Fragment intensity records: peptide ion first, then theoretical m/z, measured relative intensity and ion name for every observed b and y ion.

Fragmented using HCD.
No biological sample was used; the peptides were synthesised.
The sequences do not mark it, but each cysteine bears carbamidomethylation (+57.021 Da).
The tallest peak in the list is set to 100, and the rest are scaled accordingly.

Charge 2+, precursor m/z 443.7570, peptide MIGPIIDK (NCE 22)
147.1128=1.2 = y1|245.1318=26.4 = b2
262.1397=2.7 = y2|293.1840=1.1 = y5++
302.1533=3.4 = b3|321.6947=3.0 = y6++
375.2238=2.6 = y3|378.2367=2.1 = y7++
488.3079=0.7 = y4|512.2901=0.7 = b5
585.3607=6.5 = y5|625.3742=1.0 = b6
642.3821=100.0 = y6|740.4011=0.7 = b7
755.4662=16.8 = y7

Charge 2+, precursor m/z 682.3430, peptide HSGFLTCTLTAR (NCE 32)
175.1190=12.6 = y1|225.0982=77.0 = b2
246.1561=2.7 = y2|282.1197=7.7 = b3
347.2037=3.4 = y3|429.1881=13.1 = b4
460.2878=3.1 = y4|542.2722=8.3 = b5
559.7686=1.0 = b10++|561.3355=4.9 = y5
643.3198=2.5 = b6|721.3661=14.8 = y6
822.4138=36.5 = y7|904.3982=1.7 = b8
935.4979=33.0 = y8|1017.4822=1.6 = b9
1082.5663=17.5 = y9|1118.5299=1.2 = b10
1139.5878=90.8 = y10|1189.5670=2.1 = b11
1226.6198=100.0 = y11

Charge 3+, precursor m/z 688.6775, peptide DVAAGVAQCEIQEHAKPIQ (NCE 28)
147.0764=27.7 = y1|215.1026=69.4 = b2
260.1605=4.9 = y2|286.1397=69.7 = b3
347.2057=1.5 = y6++|357.1768=10.5 = b4
357.2133=49.1 = y3|414.1983=20.3 = b5
475.7563=2.5 = y8++|485.3082=11.6 = y4
513.2667=6.8 = b6|532.2984=3.3 = y9++
556.3453=10.9 = y5|584.3038=3.4 = b7
596.8196=3.9 = y10++|676.8350=26.4 = y11++
693.4042=11.5 = y6|740.8643=27.2 = y12++
776.3828=100.0 = y13++|822.4468=9.4 = y7
825.9171=31.4 = y14++|854.4278=74.3 = y15++
889.9464=39.3 = y16++|925.4649=41.5 = y17++
950.5054=9.1 = y8|959.4780=2.8 = b18++
1063.5895=5.4 = y9|1192.6321=3.9 = y10
1352.6627=8.5 = y11|1480.7213=2.0 = y12